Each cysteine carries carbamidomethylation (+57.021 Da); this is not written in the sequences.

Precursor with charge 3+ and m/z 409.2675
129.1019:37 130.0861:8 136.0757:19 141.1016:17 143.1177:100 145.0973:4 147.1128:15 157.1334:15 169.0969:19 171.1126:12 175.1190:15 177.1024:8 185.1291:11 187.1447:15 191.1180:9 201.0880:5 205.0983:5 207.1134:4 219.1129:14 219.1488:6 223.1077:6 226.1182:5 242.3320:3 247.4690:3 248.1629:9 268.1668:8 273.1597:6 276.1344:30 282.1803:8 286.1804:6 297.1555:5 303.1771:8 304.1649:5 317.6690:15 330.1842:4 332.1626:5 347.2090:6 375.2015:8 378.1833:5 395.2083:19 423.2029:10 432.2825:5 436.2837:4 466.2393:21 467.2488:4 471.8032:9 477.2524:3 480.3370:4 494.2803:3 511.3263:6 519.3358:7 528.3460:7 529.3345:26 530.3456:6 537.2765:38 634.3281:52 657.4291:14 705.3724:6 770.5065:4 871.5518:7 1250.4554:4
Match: GILATIKPALTK
Reliability: confident, 99%
Mods: none
Chemical formula: C57H104N14O15
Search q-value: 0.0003
Organism: Cupriavidus metallidurans
Observed mass: 1224.781 Da
Residues the ladder does not order: G1-I2, A9-L10
Ions assigned: 147.1128: y1 | 248.1629: y2 | 432.2825: y4 | 529.3345: y5 | 657.4291: y6 | 770.5065: y7 | 436.2837: y8++ | 471.8032: y9++ | 528.3460: y10++ | 171.1126: b2 | 129.1019: y1-H2O | 130.0861: y1-NH3 | 511.3263: y5-H2O | 519.3358: y10-H2O++ | 143.1177: a2 | 282.1803: internal-PAL

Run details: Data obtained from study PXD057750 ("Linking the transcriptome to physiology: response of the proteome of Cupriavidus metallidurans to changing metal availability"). This one is from Cupriavidus metallidurans CH34. Digestion enzyme: trypsin. Peptides were fragmented with HCD and the spectra were recorded on Orbitrap Exploris 480.